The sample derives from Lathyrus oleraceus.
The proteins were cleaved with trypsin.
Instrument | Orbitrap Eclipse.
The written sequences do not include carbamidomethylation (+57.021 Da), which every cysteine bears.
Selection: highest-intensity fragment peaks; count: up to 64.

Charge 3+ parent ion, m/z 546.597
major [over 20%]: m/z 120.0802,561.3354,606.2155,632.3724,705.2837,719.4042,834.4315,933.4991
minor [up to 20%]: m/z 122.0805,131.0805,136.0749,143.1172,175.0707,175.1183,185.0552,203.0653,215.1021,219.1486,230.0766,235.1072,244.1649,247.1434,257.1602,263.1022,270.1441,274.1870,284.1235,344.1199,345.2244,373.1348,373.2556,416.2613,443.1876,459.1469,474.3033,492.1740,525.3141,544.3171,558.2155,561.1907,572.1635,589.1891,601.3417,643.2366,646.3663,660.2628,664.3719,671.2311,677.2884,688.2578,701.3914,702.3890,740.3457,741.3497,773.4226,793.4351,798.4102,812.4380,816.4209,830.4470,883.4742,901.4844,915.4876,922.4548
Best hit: FDDNNVVDSASTVVR
How sure: near certain, 99%
PTMs: none; Molecular formula: C68H108N20O27; Calculated monoisotopic mass: 1636.7693 Da; Cleavages seen: 12 of 14; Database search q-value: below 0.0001; Protein's organism: Pisum sativum
Ion assignments: 175.1183 y1; 274.1870 y2; 373.2556 y3; 474.3033 y4; 561.3354 y5; 632.3724 y6; 719.4042 y7; 834.4315 y8; 933.4991 y9; 263.1022 b2; 492.1740 b4; 606.2155 b5; 705.2837 b6; 257.1602 y2-NH3; 701.3914 y7-H2O; 816.4209 y8-H2O; 915.4876 y9-H2O; 589.1891 b5-NH3; 688.2578 b6-NH3; 235.1072 a2; 677.2884 a6; 215.1021 internal VD; 230.0766 internal DN; 344.1199 internal DNN; 443.1876 internal DNNV; 459.1469 internal DDNN; 120.0802 imm. F
Probable second peptide in the scan: DSSTVFVAGATGQAGIR, 3+, precursor 546.28. Ions: 203.0653 b2; 345.2244 y3; 416.2613 y4; 544.3171 y5; 601.3417 y6; 702.3890 y7; 773.4226 y8; 830.4470 y9; 901.4844 y10